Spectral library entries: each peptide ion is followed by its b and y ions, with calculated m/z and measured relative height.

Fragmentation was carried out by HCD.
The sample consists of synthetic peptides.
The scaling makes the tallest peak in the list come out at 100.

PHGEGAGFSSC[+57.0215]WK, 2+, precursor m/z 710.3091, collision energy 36
147.113	20	y(1)
235.119	100	b(2)
292.140	9	b(3)
333.192	32	y(2)
421.183	8	b(4)
478.204	2	b(5)
493.223	26	y(3)
549.242	5	b(6)
580.255	16	y(4)
606.263	7	b(7)
661.783	31	y(12)++
667.287	55	y(5)
753.331	9	b(8)
814.355	8	y(6)
871.377	22	y(7)
942.414	6	y(8)
999.435	21	y(9)
1087.426	4	b(11)
1128.478	8	y(10)
1185.499	37	y(11)

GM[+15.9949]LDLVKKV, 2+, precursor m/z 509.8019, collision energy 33
118.086	7	y(1)
205.064	100	b(2)
246.181	58	y(2)
293.718	3	y(5)++
318.148	11	b(3)
374.276	51	y(3)
407.773	16	y(7)++
433.175	17	b(4)
451.262	3	b(8)++
473.345	19	y(4)
481.291	9	y(8)++
546.259	9	b(5)
586.429	24	y(5)
645.328	9	b(6)
701.456	50	y(6)
814.540	68	y(7)
901.518	4	b(8)

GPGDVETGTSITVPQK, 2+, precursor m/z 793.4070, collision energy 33
147.113	3	y(1)
155.081	9	b(2)
212.103	8	b(3)
275.171	6	y(2)
327.130	29	b(4)
372.224	100	y(3)
426.198	9	b(5)
471.293	7	y(4)
555.241	3	b(6)
572.340	5	y(5)
656.289	2	b(7)
685.424	1	y(6)
772.456	2	y(7)
873.504	1	y(8)
930.525	5	y(9)
1031.573	6	y(10)
1160.616	7	y(11)
1259.684	2	y(12)
1431.733	2	y(14)

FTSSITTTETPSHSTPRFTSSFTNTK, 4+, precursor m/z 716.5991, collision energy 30
147.113	6	y(1)
248.160	7	y(2)
249.123	45	b(2)
362.203	6	y(3)
423.187	5	b(4)
463.251	3	y(4)
537.602	3	y(14)+++
566.613	1	y(15)+++
598.964	13	y(16)+++
632.646	14	y(17)+++
643.330	7	y(11)++
675.661	1	y(18)+++
693.854	3	y(12)++
709.343	20	y(19)+++
737.370	20	y(13)++
738.367	3	b(7)
743.026	21	y(20)+++
776.708	53	y(21)+++
805.900	9	y(14)++
814.403	9	y(22)+++
843.414	6	y(23)+++
849.416	7	y(15)++
872.424	15	y(24)+++
872.745	21	b(24)+++
885.431	1	y(8)
897.942	100	y(16)++
906.107	1	y(25)+++
948.466	51	y(17)++
1012.987	35	y(18)++
1032.500	1	y(9)
1063.511	45	y(19)++
1114.035	34	y(20)++
1164.559	31	y(21)++
1285.654	1	y(11)
1473.733	2	y(13)

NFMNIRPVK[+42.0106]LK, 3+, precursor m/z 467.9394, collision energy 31
147.113	25	y(1)
260.197	12	y(2)
262.119	6	b(2)
313.715	5	y(5)++
391.766	11	y(6)++
393.159	3	b(3)
430.302	7	y(3)
448.308	15	y(7)++
505.329	95	y(8)++
529.371	3	y(4)
570.850	100	y(9)++
626.424	21	y(5)
644.384	27	y(10)++
782.525	2	y(6)
1009.652	2	y(8)

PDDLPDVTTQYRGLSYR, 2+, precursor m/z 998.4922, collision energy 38
175.119	24	y(1)
213.087	27	b(2)
328.114	100	b(3)
338.182	4	y(2)
425.214	3	y(3)
441.198	11	b(4)
572.299	1	y(9)++
595.320	14	y(5)
622.823	4	y(10)++
653.278	4	b(6)
672.357	64	y(11)++
729.870	4	y(12)++
778.397	21	y(13)++
834.939	63	y(14)++
892.452	27	y(15)++
949.966	3	y(16)++
1343.707	1	y(11)

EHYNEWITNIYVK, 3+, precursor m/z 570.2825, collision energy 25
147.113	6	y(1)
246.181	4	y(2)
267.109	2	b(2)
369.213	7	y(6)++
409.245	8	y(3)
425.755	5	y(7)++
430.172	23	b(3)
486.714	1	b(7)++
518.795	3	y(8)++
522.329	8	y(4)
537.238	2	b(8)++
544.215	5	b(4)
636.372	15	y(5)
650.801	2	b(10)++
673.258	40	b(5)
737.419	100	y(6)
850.503	38	y(7)
859.337	46	b(6)
972.421	7	b(7)
1036.583	3	y(8)

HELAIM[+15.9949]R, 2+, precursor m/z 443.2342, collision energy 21
175.119	6	y(1)
267.109	95	b(2)
322.154	2	y(2)
356.178	1	b(6)++
380.193	14	b(3)
435.238	7	y(3)
451.230	7	b(4)
506.276	23	y(4)
564.314	4	b(5)
619.360	100	y(5)
711.349	4	b(6)
748.402	56	y(6)

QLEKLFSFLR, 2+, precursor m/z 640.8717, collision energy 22
175.119	36	y(1)
242.150	55	b(2)
288.203	9	y(2)
371.193	32	b(3)
435.271	11	y(3)
455.779	12	y(7)++
499.287	17	b(4)
520.300	30	y(8)++
522.303	37	y(4)
576.842	30	y(9)++
612.372	39	b(5)
669.372	100	y(5)
759.440	13	b(6)
782.456	70	y(6)
910.551	57	y(7)
1039.594	77	y(8)

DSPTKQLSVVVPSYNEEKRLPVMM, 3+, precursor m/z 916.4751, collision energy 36
150.058	16	y(1)
203.066	12	b(2)
281.099	37	y(2)
300.119	4	b(3)
385.706	3	b(7)++
401.167	17	b(4)
429.222	16	b(8)++
437.754	4	y(7)++
477.220	20	y(4)
478.756	7	b(9)++
502.275	3	y(8)++
528.290	7	b(10)++
529.262	8	b(5)
566.796	2	y(9)++
577.824	2	b(11)++
590.304	6	y(5)
623.818	6	y(10)++
657.320	48	b(6)
705.349	13	y(11)++
746.405	18	y(6)
748.865	9	y(12)++
770.404	20	b(7)
797.392	100	y(13)++
846.926	18	y(14)++
857.436	21	b(8)
874.500	20	y(7)
896.460	5	y(15)++
945.994	3	y(16)++
956.505	34	b(9)
989.510	7	y(17)++
1003.543	14	y(8)
1046.052	7	y(18)++
1055.573	19	b(10)
1110.082	3	y(19)++
1132.585	9	y(9)
1136.103	2	b(20)++
1154.642	7	b(11)
1174.129	1	y(20)++
1224.653	1	y(21)++
1246.628	11	y(10)

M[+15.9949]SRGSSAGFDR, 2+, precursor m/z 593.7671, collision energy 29
175.119	100	y(1)
235.075	5	b(2)
375.664	3	b(8)++
391.176	5	b(3)
437.214	2	y(3)
476.733	2	y(9)++
494.236	10	y(4)
506.711	4	b(10)++
520.249	9	y(10)++
565.273	7	y(5)
652.305	9	y(6)
693.298	5	b(7)
739.337	8	y(7)
750.320	15	b(8)
796.358	28	y(8)
897.388	12	b(9)
1012.415	75	b(10)

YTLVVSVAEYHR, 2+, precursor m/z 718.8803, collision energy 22
175.119	12	y(1)
265.118	12	b(2)
312.178	9	y(2)
378.202	22	b(3)
475.241	12	y(3)
477.271	56	b(4)
480.749	6	y(8)++
530.283	12	y(9)++
576.339	25	b(5)
586.825	53	y(10)++
604.284	22	y(4)
637.349	12	y(11)++
663.371	6	b(6)
675.321	53	y(5)
762.440	6	b(7)
774.389	22	y(6)
861.421	100	y(7)
960.490	100	y(8)
1059.558	25	y(9)
1172.642	12	y(10)
1262.642	6	b(11)